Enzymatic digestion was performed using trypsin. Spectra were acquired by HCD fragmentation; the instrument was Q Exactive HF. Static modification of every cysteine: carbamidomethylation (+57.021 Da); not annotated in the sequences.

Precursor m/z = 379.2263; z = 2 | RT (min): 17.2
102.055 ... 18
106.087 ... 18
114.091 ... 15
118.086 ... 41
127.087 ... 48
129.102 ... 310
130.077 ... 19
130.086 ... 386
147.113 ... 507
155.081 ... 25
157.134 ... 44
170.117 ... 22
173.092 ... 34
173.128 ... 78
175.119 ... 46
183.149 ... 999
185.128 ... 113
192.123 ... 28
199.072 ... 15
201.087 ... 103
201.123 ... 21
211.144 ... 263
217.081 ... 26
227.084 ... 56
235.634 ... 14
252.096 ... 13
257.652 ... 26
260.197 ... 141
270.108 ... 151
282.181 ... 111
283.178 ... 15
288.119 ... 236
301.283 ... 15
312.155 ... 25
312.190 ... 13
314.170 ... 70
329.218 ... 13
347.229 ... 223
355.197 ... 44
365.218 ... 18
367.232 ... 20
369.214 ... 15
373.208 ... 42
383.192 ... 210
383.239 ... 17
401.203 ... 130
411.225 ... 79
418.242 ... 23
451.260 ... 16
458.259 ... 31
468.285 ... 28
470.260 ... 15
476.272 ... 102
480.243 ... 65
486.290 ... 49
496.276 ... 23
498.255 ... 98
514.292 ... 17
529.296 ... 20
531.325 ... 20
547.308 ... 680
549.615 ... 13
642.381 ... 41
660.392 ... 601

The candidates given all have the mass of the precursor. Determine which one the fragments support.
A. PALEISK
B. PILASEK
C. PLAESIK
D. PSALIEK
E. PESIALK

It's C: PLAESIK.

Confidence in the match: 0.99
Assignments: 102.055: E immonium, 129.102: y1-H2O, 130.086: y1-NH3, 147.113: y1, 157.134: int LA-CO, 173.092: int AE-CO, 173.128: int SI-CO, 183.149: a2, 185.128: int LA, 199.072: int ES-H2O, 201.087: int AE, 201.123: int SI, 211.144: b2, 217.081: int ES, 260.197: y2, 270.108: int AES-H2O, 282.181: b3, 288.119: int AES, 314.170: int LAE, 329.218: y3-H2O, 347.229: y3, 401.203: int LAES, 411.225: b4, 458.259: y4-H2O, 470.260: a5, 476.272: y4, 480.243: b5-H2O, 498.255: b5, 529.296: y5-H2O, 547.308: y5, 642.381: y6-H2O, 660.392: y6